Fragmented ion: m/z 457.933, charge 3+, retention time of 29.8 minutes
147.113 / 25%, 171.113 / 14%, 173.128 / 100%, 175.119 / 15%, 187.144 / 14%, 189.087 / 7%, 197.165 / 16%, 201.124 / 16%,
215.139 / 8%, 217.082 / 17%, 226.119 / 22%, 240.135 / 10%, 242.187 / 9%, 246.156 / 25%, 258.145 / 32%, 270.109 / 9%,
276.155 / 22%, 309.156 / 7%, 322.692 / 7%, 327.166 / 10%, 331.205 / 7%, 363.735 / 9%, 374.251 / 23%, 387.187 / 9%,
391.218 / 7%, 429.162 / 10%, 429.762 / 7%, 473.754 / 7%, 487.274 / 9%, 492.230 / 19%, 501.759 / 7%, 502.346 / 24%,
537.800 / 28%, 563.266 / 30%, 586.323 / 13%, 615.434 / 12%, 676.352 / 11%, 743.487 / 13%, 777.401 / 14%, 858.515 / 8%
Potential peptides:
1. KIKPQTLASEEK - very strong
Modifications: none
Molecular formula: C60H106N16O20
Theoretical neutral mass: 1370.7769 Da
Intensity explained: 30%
Backbone bonds with an ion: 8 of 11
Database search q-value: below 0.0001
Order not fixed by the main ion series: K1-I2, P4-Q5, S9-E10
Peak annotations: 147.11 -> y1; 242.19 -> b2; 258.15 -> y2-H2O; 276.16 -> y2; 309.16 -> int(PQT-H2O); 327.17 -> int(PQT); 387.19 -> y3-H2O; 492.23 -> y4; 501.76 -> y9++; 563.27 -> y5; 676.35 -> y6; 777.40 -> y7

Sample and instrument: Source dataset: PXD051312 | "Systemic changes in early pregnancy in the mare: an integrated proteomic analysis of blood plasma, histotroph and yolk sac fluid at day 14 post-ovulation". Organism of origin: Equus caballus. The study examines systemic proteome changes in early equine pregnancy by comparing blood plasma from pregnant and non-pregnant Thoroughbred mares at day 14 after ovulation. Plasma results were aligned with proteomes of uterine fluid (histotroph) and conceptus yolk sac fluid from 14-day pregnant mares. The digest was prepared with trypsin. Fragmentation | HCD.